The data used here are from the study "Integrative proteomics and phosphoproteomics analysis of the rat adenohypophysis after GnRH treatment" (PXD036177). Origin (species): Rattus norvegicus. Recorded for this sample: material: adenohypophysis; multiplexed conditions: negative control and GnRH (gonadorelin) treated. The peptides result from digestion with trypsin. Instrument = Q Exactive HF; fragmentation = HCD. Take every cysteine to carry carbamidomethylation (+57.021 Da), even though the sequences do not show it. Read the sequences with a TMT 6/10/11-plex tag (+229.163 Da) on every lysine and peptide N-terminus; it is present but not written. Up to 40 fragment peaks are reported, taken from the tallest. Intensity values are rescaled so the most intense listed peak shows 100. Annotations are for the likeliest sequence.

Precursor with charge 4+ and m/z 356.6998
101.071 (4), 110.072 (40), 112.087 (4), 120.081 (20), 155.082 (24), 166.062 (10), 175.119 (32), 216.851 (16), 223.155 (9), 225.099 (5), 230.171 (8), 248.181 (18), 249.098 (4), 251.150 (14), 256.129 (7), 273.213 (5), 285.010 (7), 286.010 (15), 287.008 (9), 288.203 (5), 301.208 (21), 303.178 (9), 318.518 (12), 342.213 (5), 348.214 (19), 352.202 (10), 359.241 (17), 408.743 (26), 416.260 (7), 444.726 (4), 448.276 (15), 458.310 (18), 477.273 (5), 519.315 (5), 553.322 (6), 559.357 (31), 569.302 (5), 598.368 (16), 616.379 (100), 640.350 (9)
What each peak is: 175.12 is y1 +R; 303.18 is y2 +Q; 416.26 is y3 +L; 553.32 is y4 +H; 640.35 is y5 +S; 301.21 is b1 +A; 448.28 is b2 +F; 519.32 is b3 +A; 444.73 is y7-NH3++; 273.21 is a1; 101.07 is Q immonium; 110.07 is H immonium; 112.09 is R-NH3 immonium; 120.08 is F immonium; 230.17 is whole tag
What it could be:
  AFAQHSHLQR [0.99]
Chemical formula: C60[13C]4H99N20[15N]O16
Theoretical neutral mass: 1422.7683 Da
Explained intensity: 32%
Precursor neutral mass: 1422.770 Da
Stretches of unproven order: Q4-H5